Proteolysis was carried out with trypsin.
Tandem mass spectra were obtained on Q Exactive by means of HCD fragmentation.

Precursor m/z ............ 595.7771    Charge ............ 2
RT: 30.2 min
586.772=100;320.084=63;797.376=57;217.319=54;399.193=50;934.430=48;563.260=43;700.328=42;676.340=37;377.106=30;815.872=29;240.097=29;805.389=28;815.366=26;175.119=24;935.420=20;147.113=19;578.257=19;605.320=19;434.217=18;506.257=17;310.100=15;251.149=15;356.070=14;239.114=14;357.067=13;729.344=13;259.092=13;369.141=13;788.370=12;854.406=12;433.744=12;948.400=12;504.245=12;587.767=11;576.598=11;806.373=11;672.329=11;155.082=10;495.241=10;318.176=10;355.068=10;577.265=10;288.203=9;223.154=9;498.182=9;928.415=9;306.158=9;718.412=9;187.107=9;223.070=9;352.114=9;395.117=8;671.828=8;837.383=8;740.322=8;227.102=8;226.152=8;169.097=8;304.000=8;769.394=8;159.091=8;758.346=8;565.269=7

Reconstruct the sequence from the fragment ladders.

Neutral precursor mass: 1189.540 Da, from m/z 595.7771 at charge 2+.

y ions in order from the C-terminus, measured from water plus a proton (19.018):
y1 175.119: +156.101 = R
y2 306.158: +131.039 = M
y3 434.217: +128.059 = Q
y4 563.260: +129.043 = E
y5 676.340: +113.080 = L/I
y6 805.389: +129.049 = E
y7 934.430: +129.041 = E
From the last y ion up to MH+: 256.12 = possibly Q + Q

So far the sequence reads <256.12>EELEQMR, with masses in place of the unread parts. I and L are not distinguished.

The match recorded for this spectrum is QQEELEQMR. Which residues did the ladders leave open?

Gap 256.12 -> QQ (256.117)
Peptide mass: 1189.540 Da (calculated).

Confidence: 99%
Peaks accounted for: 175.119 (y1+), 306.158 (y2+), 434.217 (y3+), 563.260 (y4+), 676.340 (y5+), 805.389 (y6+), 934.430 (y7+), 239.114 (b2-H2O+), 240.097 (b2-NH3+), 369.141 (b3-NH3+), 498.182 (b4-NH3+), 586.772 (precursor-H2O++)